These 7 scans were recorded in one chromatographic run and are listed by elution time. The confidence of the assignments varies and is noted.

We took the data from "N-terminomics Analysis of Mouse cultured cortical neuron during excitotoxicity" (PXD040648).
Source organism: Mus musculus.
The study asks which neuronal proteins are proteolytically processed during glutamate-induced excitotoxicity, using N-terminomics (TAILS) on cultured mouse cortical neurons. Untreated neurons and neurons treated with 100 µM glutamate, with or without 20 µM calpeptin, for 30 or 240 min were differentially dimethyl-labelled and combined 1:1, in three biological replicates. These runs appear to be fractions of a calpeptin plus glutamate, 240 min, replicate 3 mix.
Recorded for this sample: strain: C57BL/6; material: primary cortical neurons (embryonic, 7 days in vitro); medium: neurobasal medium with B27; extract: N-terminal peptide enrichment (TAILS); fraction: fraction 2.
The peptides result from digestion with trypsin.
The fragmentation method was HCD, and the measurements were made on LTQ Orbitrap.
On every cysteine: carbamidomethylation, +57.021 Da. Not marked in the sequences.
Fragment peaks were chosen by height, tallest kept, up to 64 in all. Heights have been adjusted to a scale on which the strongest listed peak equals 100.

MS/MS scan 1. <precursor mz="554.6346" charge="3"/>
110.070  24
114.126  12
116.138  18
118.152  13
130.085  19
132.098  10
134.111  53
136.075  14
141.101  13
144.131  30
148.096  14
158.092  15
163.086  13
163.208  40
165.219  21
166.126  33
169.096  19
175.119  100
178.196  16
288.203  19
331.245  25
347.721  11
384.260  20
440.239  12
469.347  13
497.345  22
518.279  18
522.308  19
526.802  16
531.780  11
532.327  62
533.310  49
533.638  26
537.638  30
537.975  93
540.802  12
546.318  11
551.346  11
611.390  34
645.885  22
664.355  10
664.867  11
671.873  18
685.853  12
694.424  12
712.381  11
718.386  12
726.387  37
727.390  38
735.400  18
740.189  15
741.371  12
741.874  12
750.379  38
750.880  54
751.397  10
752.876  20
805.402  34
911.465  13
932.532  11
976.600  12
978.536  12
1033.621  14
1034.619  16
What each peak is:
ion	m/z
y1 +R	175.12
y2 +K(me2)	331.25
y2(2+)	166.13
y6	805.40
b4	384.26
b5 +I	497.35
b6 +N	611.39
y1-NH3	158.09
b7-CH4SO	694.42
a5	469.35
Peptide call: (me2)-KGVAINM(ox)VTEEDK(me2)R [25%]; else K(me2)GVAINM(ox)VTEEDK(me2)R [10%]
Same sequence; the site is what is uncertain.

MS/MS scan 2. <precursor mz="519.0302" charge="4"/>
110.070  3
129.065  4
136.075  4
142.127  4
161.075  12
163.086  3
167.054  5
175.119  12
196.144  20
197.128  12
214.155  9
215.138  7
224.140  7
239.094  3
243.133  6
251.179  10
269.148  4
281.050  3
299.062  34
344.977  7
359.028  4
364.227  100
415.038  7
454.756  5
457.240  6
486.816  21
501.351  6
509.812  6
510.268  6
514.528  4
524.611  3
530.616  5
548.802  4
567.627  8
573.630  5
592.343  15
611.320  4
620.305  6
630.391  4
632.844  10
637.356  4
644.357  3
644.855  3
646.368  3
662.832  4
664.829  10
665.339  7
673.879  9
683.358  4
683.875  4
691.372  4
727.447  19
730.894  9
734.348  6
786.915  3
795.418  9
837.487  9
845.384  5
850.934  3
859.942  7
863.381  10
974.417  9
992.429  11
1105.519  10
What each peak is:
ion	m/z
y1 +R	175.12
y4 +K(me2)VA	501.35
y4(2+)	251.18
y5 +E	630.39
y6 +P	727.45
y6(2+)	364.23
y10(2+)	592.34
y11(2+) +Y	673.88
y12(2+) +N	730.89
y13(2+) +E	795.42
y13(3+)	530.62
y14(2+) +E	859.94
y14(3+)	573.63
y15(3+) +L	611.32
y13-NH3(2+)	786.92
y14-H2O(2+)	850.93
b2-H2O	224.14
b11-H2O(2+)	664.83
a2	214.16
precursor-H2O(4+)	514.53
internal-LE-CO	215.14
internal-LE	243.13
internal-GQK(me2)D	457.24
imm Y	136.08
Peptide call: QILEENYGQK(me2)DPEK(me2)VAR [85%]
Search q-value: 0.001; Source protein: Farnesyl pyrophosphate synthase (Fdps, Q920E5)

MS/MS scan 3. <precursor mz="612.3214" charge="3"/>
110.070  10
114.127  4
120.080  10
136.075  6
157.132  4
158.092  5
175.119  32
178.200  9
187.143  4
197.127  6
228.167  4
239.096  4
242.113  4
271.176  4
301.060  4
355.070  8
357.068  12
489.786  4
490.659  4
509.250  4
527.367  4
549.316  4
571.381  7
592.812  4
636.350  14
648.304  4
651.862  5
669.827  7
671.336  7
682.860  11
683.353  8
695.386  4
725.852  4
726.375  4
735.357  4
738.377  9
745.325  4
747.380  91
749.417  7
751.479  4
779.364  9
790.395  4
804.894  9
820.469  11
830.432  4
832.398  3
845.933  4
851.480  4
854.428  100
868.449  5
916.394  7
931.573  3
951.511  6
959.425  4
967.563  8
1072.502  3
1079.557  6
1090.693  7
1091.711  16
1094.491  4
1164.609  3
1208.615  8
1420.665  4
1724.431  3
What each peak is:
ion	m/z
y1 +R	175.12
y5	549.32
y6 +S	636.35
y8 +AI	820.47
y9 +M	951.51
y11 +EQ	1208.62
y12(2+) +R	682.86
y13(2+) +E	747.38
y14(2+) +D	804.89
y15(2+) +V	854.43
y1-NH3	158.09
y2-NH3	271.18
b6-H2O	738.38
imm F	120.08
Peptide call: (me2)-VVDEREQMAISGGFIR [90%]
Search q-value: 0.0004; Source protein: Synaptosomal-associated protein 25 (Snap25, P60879)

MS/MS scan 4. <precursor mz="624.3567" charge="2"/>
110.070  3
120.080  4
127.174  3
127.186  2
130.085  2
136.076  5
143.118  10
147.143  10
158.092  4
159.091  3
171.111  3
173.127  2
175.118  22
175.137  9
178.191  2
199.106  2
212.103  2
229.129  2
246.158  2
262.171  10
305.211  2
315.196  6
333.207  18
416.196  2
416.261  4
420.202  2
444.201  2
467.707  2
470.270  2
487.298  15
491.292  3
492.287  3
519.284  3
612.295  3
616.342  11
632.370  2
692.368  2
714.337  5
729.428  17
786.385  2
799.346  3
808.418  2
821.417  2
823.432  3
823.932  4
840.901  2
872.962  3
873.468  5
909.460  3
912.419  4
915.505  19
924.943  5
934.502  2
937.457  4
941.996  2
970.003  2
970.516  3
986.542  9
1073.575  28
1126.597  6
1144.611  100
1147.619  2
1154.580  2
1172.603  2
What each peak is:
ion	m/z
y1 +R	175.12
y2 +A	246.16
y4 +GL	416.26
y5 +A	487.30
y6 +E	616.34
y7 +L	729.43
y8 +W	915.51
y9 +A	986.54
y11 +AS	1144.61
b2 +(me2+4)-AA	175.14
b3 +S	262.17
b4 +A	333.21
b5 +W	519.28
b6 +L	632.37
y1-NH3	158.09
y2-NH3	229.13
y5-NH3	470.27
y11-H2O	1126.60
b4-H2O	315.20
a2	147.14
a4	305.21
a5	491.29
internal-GL-CO	143.12
internal-GL	171.11
internal-ASAW	416.20
imm W	159.09
Peptide call: (me2+4)-AASAWLEAGLAR [90%]
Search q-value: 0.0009; Source protein: Phosphatidylglycerophosphatase and protein-tyrosine phosphatase 1 (Ptpmt1, Q66GT5)

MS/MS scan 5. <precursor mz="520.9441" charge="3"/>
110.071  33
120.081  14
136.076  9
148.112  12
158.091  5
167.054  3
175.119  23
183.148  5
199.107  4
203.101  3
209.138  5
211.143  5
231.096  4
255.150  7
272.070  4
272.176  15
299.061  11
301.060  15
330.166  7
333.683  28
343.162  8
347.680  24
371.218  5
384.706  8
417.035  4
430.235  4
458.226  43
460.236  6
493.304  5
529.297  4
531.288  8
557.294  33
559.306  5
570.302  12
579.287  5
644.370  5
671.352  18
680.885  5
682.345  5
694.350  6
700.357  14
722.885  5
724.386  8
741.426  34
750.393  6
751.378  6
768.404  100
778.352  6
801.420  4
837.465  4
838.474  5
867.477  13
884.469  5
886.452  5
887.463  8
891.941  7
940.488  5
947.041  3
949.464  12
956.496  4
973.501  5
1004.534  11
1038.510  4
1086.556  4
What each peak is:
ion	m/z
y1 +R	175.12
y4 +FTF	570.30
y5 +T	671.35
y6 +P	768.40
y6(2+)	384.71
y7 +V	867.48
y8 +H	1004.53
b2 +(me2)-SD	231.10
b3 +V	330.17
b4 +Q	458.23
b5 +V	557.29
b6 +H	694.35
b6(2+)	347.68
y1-NH3	158.09
y6-H2O	750.39
y6-NH3	751.38
a2	203.10
a5	529.30
internal-PT	199.11
internal-DVQ	343.16
imm H	110.07
imm F	120.08
Peptide call: (me2)-SDVQVHVPTFTFR [90%]
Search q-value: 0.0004; Source protein: Interferon-inducible double-stranded RNA-dependent protein kinase activator A (Prkra, Q9WTX2)

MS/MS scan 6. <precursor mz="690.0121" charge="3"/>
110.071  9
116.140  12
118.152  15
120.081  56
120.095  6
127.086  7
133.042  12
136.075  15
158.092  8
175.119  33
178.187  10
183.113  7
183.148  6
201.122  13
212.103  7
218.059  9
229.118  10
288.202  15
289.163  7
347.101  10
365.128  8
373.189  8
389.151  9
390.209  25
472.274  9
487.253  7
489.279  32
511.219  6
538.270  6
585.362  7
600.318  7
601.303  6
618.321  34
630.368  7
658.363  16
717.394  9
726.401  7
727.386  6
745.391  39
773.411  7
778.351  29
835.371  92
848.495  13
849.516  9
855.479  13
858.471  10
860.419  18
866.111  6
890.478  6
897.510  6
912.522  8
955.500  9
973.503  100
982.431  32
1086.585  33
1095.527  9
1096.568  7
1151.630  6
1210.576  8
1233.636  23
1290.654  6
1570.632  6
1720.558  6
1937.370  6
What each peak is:
ion	m/z
y1 +R	175.12
y2 +N	289.16
y3 +T	390.21
y4 +V	489.28
y5 +E	618.32
y6 +C	778.35
y7 +G	835.37
y8 +F	982.43
y9 +L	1095.53
b2 +LD	229.12
b3 +C	389.15
b5 +LK(me2)	658.36
b6 +S	745.39
b7 +L	858.47
b8 +D	973.50
b8(2+)	487.25
b9 +L	1086.59
y1-NH3	158.09
y5-H2O	600.32
b6-H2O	727.39
b8-H2O	955.50
a2	201.12
a5	630.37
a6	717.39
internal-GC	218.06
internal-GCE	347.10
internal-FGC	365.13
internal-K(me2)SLD	472.27
imm F	120.08
imm C(cam)	133.04
Peptide call: LDCLK(me2)SLDLFGCEVTNR [85%]
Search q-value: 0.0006; Source protein: Acidic leucine-rich nuclear phosphoprotein 32 family member B (Anp32b, Q9EST5)

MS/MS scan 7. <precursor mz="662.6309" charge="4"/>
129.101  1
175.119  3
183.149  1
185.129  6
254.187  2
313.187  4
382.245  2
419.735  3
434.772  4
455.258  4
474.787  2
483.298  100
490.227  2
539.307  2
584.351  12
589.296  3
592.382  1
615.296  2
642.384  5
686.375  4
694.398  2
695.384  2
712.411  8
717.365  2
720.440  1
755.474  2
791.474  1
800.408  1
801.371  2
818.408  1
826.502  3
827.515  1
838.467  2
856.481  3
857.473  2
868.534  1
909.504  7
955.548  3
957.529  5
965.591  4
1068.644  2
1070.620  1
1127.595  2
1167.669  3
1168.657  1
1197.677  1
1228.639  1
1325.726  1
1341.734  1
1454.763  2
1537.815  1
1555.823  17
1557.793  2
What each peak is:
ion	m/z
y1 +R	175.12
y5	584.35
y6 +Q	712.41
y7 +K(me2)	868.53
y7(2+)	434.77
y8 +P	965.59
y8(2+)	483.30
b5	615.30
y6-NH3	695.38
y8-NH3(2+)	474.79
internal-AI	185.13
internal-PK(me2)	254.19
internal-LQA	313.19
internal-PK(me2)Q	382.25
internal-PK(me2)QPL	592.38
internal-PK(me2)QPLQ	720.44
Peptide call: (me2)-VTEQEIEAIGK(me2)TLVDPK(me2)QPLQAR [40%]